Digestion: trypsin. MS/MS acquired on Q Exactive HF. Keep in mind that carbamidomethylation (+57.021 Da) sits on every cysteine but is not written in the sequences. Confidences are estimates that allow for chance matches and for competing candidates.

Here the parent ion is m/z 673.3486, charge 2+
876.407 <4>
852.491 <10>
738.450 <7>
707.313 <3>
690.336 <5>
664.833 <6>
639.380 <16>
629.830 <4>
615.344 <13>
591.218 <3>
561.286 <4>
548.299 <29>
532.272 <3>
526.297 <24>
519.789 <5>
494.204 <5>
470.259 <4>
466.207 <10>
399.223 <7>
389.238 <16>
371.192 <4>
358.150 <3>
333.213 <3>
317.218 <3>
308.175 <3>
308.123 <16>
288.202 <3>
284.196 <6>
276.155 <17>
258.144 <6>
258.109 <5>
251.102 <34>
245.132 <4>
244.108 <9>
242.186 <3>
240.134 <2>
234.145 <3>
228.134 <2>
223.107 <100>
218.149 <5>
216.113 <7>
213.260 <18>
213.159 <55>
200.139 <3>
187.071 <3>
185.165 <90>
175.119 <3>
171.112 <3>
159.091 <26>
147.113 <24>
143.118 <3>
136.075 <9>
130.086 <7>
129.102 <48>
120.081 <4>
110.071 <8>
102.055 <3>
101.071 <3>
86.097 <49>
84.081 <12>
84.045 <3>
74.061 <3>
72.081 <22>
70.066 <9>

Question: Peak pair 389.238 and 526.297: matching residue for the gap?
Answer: Observed difference: 137.059. Matching residue: histidine (H). Residue mass: 137.059.

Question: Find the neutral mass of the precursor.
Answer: The neutral mass is 1344.683 Da, from (m/z − 1.00728) × 2.

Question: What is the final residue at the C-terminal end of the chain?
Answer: The residue is lysine (K).

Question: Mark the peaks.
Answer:
147.11,y1
276.16,y2
389.24,y3
526.30,y4
639.38,y5
738.45,y6
852.49,y7
519.79,y8^2
548.30,y9^2
629.83,y10^2
251.10,b2
308.12,b3
494.20,b4
707.31,b6
129.10,y1-H2O
130.09,y1-NH3
258.14,y2-H2O
591.22,b5-NH3
223.11,a2
466.21,a4
664.83,prec-NH3^2
185.17,VL-CO internal
213.16,VL internal
216.11,GW-CO internal
244.11,GW internal
358.15,GWN internal
72.08,imm(V)
84.05,imm(E-H2O)
84.08,imm(K-NH3)
86.10,imm(L/I)
102.06,imm(E)
110.07,imm(H)
136.08,imm(Y)
159.09,imm(W)

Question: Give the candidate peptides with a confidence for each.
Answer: SYGWNVLHIEK
Conf.: 99%